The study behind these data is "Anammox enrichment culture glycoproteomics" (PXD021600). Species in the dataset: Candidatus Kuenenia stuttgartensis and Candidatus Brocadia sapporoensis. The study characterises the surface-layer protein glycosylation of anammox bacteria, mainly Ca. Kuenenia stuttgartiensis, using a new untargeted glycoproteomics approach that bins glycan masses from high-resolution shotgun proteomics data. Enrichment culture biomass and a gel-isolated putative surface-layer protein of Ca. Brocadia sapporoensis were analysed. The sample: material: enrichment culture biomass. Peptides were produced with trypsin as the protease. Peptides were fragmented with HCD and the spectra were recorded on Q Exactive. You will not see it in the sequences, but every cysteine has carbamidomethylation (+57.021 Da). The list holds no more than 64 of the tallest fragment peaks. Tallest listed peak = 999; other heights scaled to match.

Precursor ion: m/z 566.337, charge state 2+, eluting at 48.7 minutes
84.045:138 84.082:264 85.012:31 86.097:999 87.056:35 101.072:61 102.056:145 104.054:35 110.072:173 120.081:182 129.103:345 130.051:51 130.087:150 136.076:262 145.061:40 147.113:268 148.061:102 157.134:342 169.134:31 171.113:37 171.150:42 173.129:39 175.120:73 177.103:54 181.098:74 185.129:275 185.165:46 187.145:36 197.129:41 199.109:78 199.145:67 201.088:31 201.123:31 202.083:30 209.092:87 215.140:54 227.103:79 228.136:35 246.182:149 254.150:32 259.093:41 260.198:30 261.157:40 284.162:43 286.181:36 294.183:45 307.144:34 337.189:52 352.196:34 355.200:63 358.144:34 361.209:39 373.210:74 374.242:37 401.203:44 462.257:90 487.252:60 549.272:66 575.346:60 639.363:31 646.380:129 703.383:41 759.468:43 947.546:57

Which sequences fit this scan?
1. LASTIAITDVK [0.99]

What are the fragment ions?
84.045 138 n/a
84.082 264 Imm-K-NH3
85.012 31 n/a
86.097 999 Imm-L/I
87.056 35 n/a
101.072 61 n/a
102.056 145 n/a
104.054 35 n/a
110.072 173 n/a
120.081 182 n/a
129.103 345 y1-H2O
130.051 51 n/a
130.087 150 y1-NH3
136.076 262 n/a
145.061 40 n/a
147.113 268 y1
148.061 102 n/a
157.134 342 a2
169.134 31 n/a
171.113 37 n/a
171.150 42 n/a
173.129 39 n/a
175.120 73 n/a
177.103 54 n/a
181.098 74 n/a
185.129 275 b2
185.165 46 n/a
187.145 36 internal TI-CO
197.129 41 internal TI-H2O
199.109 78 n/a
199.145 67 n/a
201.088 31 n/a
201.123 31 n/a
202.083 30 n/a
209.092 87 n/a
215.140 54 internal TI
227.103 79 n/a
228.136 35 n/a
246.182 149 y2
254.150 32 b3-H2O
259.093 41 n/a
260.198 30 n/a
261.157 40 n/a
284.162 43 n/a
286.181 36 n/a
294.183 45 n/a
307.144 34 n/a
337.189 52 n/a
352.196 34 n/a
355.200 63 b4-H2O
358.144 34 n/a
361.209 39 y3
373.210 74 b4
374.242 37 n/a
401.203 44 internal AITD
462.257 90 y4
487.252 60 n/a
549.272 66 n/a
575.346 60 y5
639.363 31 n/a
646.380 129 y6
703.383 41 n/a
759.468 43 y7
947.546 57 y9

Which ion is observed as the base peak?
m/z 86.097 is labelled Imm-L/I, which refers to the immonium ion of leucine or isoleucine.

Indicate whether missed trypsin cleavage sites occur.
None present.

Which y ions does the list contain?
y1, y2, y3, y4, y5, y6, y7 and y9.